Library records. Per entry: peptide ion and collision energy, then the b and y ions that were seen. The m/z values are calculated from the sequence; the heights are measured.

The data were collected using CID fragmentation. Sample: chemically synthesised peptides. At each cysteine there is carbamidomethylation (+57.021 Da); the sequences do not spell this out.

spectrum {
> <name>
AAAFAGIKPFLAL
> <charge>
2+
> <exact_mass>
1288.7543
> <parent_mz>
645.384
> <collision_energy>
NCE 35
203.139 6 [y_2+]
214.119 3 [b_3+]
316.223 6 [y_3+]
361.187 9 [b_4+]
432.224 20 [b_5+]
463.292 1 [y_4+]
465.295 1 [y_9++]
487.777 3 [b_10++]
489.246 9 [b_6+]
538.829 5 [y_10++]
544.319 26 [b_11++]
560.344 29 [y_5+]
574.347 15 [y_11++]
579.837 100 [b_12++]
602.330 63 [b_7+]
609.866 2 [y_12++]
688.439 39 [y_6+]
730.425 16 [b_8+]
801.523 11 [y_7+]
858.545 42 [y_8+]
929.582 20 [y_9+]
974.546 5 [b_10+]
1076.650 4 [y_10+]
1087.630 39 [b_11+]
1147.687 2 [y_11+]
1158.667 6 [b_12+]
}

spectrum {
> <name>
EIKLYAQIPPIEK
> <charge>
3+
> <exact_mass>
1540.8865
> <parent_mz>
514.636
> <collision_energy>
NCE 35
292.176 29 [y_5++]
348.718 5 [y_6++]
359.710 1 [b_6++]
371.229 1 [b_3+]
412.747 3 [y_7++]
423.740 5 [b_7++]
448.266 3 [y_8++]
480.282 13 [b_8++]
486.292 4 [y_4+]
583.345 100 [y_5+]
650.387 3 [y_11++]
696.429 12 [y_6+]
698.398 1 [b_12++]
718.413 2 [b_6+]
846.472 6 [b_7+]
959.556 2 [b_8+]
}

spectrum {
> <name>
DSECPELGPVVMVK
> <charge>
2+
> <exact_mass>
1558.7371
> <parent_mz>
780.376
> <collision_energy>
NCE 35
246.181 1 [y_2+]
332.109 3 [b_3+]
377.222 13 [y_3+]
476.290 7 [y_4+]
492.139 19 [b_4+]
534.810 6 [y_10++]
614.825 27 [y_11++]
672.411 13 [y_6+]
679.346 4 [y_12++]
718.235 5 [b_6+]
722.862 5 [y_13++]
729.433 54 [y_7+]
831.319 27 [b_7+]
842.517 10 [y_8+]
888.340 8 [b_8+]
971.559 4 [y_9+]
1068.612 100 [y_10+]
1084.462 6 [b_10+]
1183.530 15 [b_11+]
1228.643 5 [y_11+]
1314.570 5 [b_12+]
1413.639 9 [b_13+]
}

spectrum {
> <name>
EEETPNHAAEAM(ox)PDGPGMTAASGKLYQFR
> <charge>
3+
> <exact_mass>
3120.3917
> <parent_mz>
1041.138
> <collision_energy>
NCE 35
450.246 2 [y_3+]
456.259 1 [y_7++]
535.293 1 [y_9++]
570.812 1 [y_10++]
613.309 8 [y_4+]
621.336 3 [y_11++]
686.856 2 [y_12++]
715.366 1 [y_13++]
726.393 10 [y_5+]
763.893 10 [y_14++]
769.807 1 [b_14++]
792.404 100 [y_15++]
798.318 1 [b_15++]
837.337 4 [b_7+]
849.917 3 [y_16++]
854.488 4 [y_6+]
875.355 2 [b_17++]
898.443 42 [y_17++]
908.374 6 [b_8+]
911.510 16 [y_7+]
940.875 4 [b_18++]
971.961 8 [y_18++]
979.412 6 [b_9+]
991.399 3 [b_19++]
998.542 19 [y_8+]
1007.480 18 [y_19++]
1026.917 3 [b_20++]
1069.579 13 [y_9+]
1072.001 5 [y_20++]
1105.952 1 [b_22++]
1107.520 13 [y_21++]
1108.454 10 [b_10+]
1134.463 3 [b_23++]
1140.616 11 [y_10+]
1143.038 7 [y_22++]
1179.491 7 [b_11+]
1198.510 2 [b_24++]
1211.568 3 [y_23++]
1241.664 15 [y_11+]
1255.052 2 [b_25++]
1268.589 1 [y_24++]
1317.115 13 [y_25++]
1326.527 13 [b_12+]
1336.584 2 [b_26++]
1367.639 2 [y_26++]
1372.704 2 [y_12+]
1429.726 2 [y_13+]
1432.161 2 [y_27++]
1474.147 6 [b_28++]
1526.778 3 [y_14+]
1538.606 17 [b_14+]
1583.800 3 [y_15+]
1595.628 2 [b_15+]
1795.880 2 [y_17+]
}

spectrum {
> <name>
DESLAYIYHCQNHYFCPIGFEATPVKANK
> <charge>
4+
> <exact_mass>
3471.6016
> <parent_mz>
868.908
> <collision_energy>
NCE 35
328.708 9 [y_6++]
332.109 11 [b_3+]
379.232 4 [y_7++]
414.751 4 [y_8++]
445.193 4 [b_4+]
460.288 4 [y_4+]
479.272 4 [y_9++]
511.269 2 [y_14+++]
516.230 9 [b_5+]
544.568 4 [b_13+++]
546.753 2 [b_9++]
552.806 4 [y_10++]
559.356 2 [y_5+]
581.317 9 [y_11++]
656.409 74 [y_6+]
660.333 4 [y_17+++]
679.293 11 [b_6+]
686.385 9 [y_13++]
698.347 2 [y_18+++]
701.289 4 [b_16+++]
747.820 2 [b_12++]
757.457 34 [y_7+]
766.401 11 [y_14++]
771.335 4 [b_18+++]
790.342 13 [b_19+++]
792.377 6 [b_7+]
794.377 30 [y_20+++]
816.349 6 [b_13++]
828.494 38 [y_8+]
839.935 23 [y_15++]
882.379 4 [b_21+++]
894.418 51 [y_22+++]
897.881 17 [b_14++]
906.058 2 [b_22+++]
921.466 23 [y_16++]
932.112 100 [y_23+++]
939.741 17 [b_23+++]
955.441 4 [b_8+]
957.536 23 [y_9+]
971.415 15 [b_15++]
972.091 6 [b_24+++]
989.996 9 [y_17++]
1005.114 19 [b_25+++]
1047.017 2 [y_18++]
1047.813 40 [b_26+++]
1051.430 70 [b_16++]
1071.492 17 [b_27+++]
1076.851 87 [y_27+++]
1092.500 9 [b_9+]
1099.957 4 [b_17++]
1104.605 11 [y_10+]
1109.506 9 [b_28+++]
1111.047 4 [y_19++]
1156.499 72 [b_18++]
1161.626 30 [y_11+]
1185.009 96 [b_19++]
1191.062 6 [y_20++]
1258.544 34 [b_20++]
1259.591 23 [y_21++]
1323.065 30 [b_21++]
1341.123 4 [y_22++]
1358.583 17 [b_22++]
1371.763 9 [y_13+]
1409.107 9 [b_23++]
}

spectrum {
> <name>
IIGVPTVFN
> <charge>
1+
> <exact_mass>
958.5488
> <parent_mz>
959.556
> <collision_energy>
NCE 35
280.129 3 [y_2+]
379.198 1 [y_3+]
383.265 3 [b_4+]
480.245 1 [y_4+]
577.298 100 [y_5+]
581.366 10 [b_6+]
676.366 5 [y_6+]
680.434 34 [b_7+]
733.388 21 [y_7+]
827.503 36 [b_8+]
846.472 4 [y_8+]
}

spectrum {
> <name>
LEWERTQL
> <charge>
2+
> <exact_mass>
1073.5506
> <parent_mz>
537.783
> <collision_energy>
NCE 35
243.134 44 [b_2+]
260.160 3 [y_2+]
361.208 4 [y_3+]
408.206 10 [b_6++]
416.719 34 [y_6++]
429.213 8 [b_3+]
472.235 69 [b_7++]
481.241 11 [y_7++]
517.309 15 [y_4+]
558.256 6 [b_4+]
646.352 15 [y_5+]
714.357 9 [b_5+]
815.405 11 [b_6+]
832.431 100 [y_6+]
943.463 7 [b_7+]
961.474 4 [y_7+]
}

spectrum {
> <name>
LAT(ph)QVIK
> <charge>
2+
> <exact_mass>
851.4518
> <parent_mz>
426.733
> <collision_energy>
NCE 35
147.113 83 [y_1+]
185.128 77 [b_2+]
244.166 25 [y_4++]
260.197 40 [y_2+]
359.265 16 [y_3+]
366.142 22 [b_3+]
370.191 85 [y_6++]
487.324 32 [y_4+]
494.201 8 [b_4+]
593.269 45 [b_5+]
668.338 100 [y_5+]
706.354 49 [b_6+]
739.375 58 [y_6+]
}

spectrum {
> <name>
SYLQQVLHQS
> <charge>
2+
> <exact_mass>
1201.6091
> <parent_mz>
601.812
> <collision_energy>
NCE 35
234.108 5 [y_2+]
251.103 19 [b_2+]
364.187 14 [b_3+]
371.167 80 [y_3+]
420.222 3 [y_7++]
476.764 37 [y_8++]
484.251 39 [y_4+]
485.261 11 [b_8++]
492.245 22 [b_4+]
549.291 100 [b_9++]
558.296 4 [y_9++]
583.320 36 [y_5+]
620.304 12 [b_5+]
711.378 28 [y_6+]
719.372 25 [b_6+]
832.456 64 [b_7+]
839.437 28 [y_7+]
952.521 20 [y_8+]
969.515 15 [b_8+]
}

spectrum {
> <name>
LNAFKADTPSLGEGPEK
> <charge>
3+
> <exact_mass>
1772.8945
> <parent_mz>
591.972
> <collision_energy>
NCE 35
187.108 1 [y_3++]
287.671 3 [b_5++]
365.193 4 [y_7++]
373.208 3 [y_3+]
380.703 2 [b_7++]
408.709 2 [y_8++]
430.230 13 [y_4+]
431.227 15 [b_8++]
446.240 2 [b_4+]
457.235 100 [y_9++]
479.753 4 [b_9++]
507.759 24 [y_10++]
523.269 12 [b_10++]
559.272 9 [y_5+]
565.272 11 [y_11++]
574.335 25 [b_5+]
579.811 29 [b_11++]
600.791 2 [y_12++]
608.322 4 [b_12++]
616.294 54 [y_6+]
645.372 7 [b_6+]
664.838 2 [y_13++]
672.843 7 [b_13++]
701.354 2 [b_14++]
729.378 12 [y_7+]
749.880 2 [b_15++]
760.399 10 [b_7+]
773.891 9 [y_15++]
814.402 6 [b_16++]
816.410 13 [y_8+]
830.912 21 [y_16++]
861.446 28 [b_8+]
913.463 17 [y_9+]
1014.510 2 [y_10+]
1045.531 1 [b_10+]
1129.537 1 [y_11+]
}

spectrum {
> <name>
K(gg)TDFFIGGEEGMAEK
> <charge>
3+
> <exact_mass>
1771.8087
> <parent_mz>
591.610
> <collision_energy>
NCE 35
230.114 2 [b_3++]
239.620 2 [y_4++]
268.131 2 [y_5++]
276.155 11 [y_2+]
303.648 6 [b_4++]
332.652 6 [y_6++]
344.193 3 [b_2+]
347.193 27 [y_3+]
377.182 8 [b_5++]
397.173 13 [y_7++]
425.684 21 [y_8++]
433.724 39 [b_6++]
454.195 100 [y_9++]
459.220 8 [b_3+]
462.235 38 [b_7++]
478.233 100 [y_4+]
490.745 31 [b_8++]
510.737 51 [y_10++]
535.254 75 [y_5+]
555.267 68 [b_9++]
584.271 8 [y_11++]
606.288 38 [b_4+]
619.788 50 [b_10++]
648.299 16 [b_11++]
657.805 9 [y_12++]
664.297 51 [y_6+]
713.819 30 [b_12++]
715.319 10 [y_13++]
749.338 29 [b_13++]
753.357 85 [b_5+]
765.843 24 [y_14++]
793.340 32 [y_7+]
813.859 42 [b_14++]
850.361 39 [y_8+]
866.441 56 [b_6+]
907.383 89 [y_9+]
923.462 16 [b_7+]
980.484 3 [b_8+]
1020.467 3 [y_10+]
1109.526 2 [b_9+]
}

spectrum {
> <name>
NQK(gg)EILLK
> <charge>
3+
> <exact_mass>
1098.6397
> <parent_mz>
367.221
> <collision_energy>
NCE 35
147.113 15 [y_1+]
187.144 7 [y_3++]
243.109 47 [b_2+]
243.686 19 [y_4++]
260.197 27 [y_2+]
307.648 24 [b_4++]
308.207 10 [y_5++]
373.281 45 [y_3+]
420.732 16 [b_6++]
429.276 100 [y_6++]
477.274 7 [b_7++]
485.247 33 [b_3+]
486.365 47 [y_4+]
493.306 65 [y_7++]
614.289 7 [b_4+]
615.408 21 [y_5+]
727.373 3 [b_5+]
840.457 2 [b_6+]
}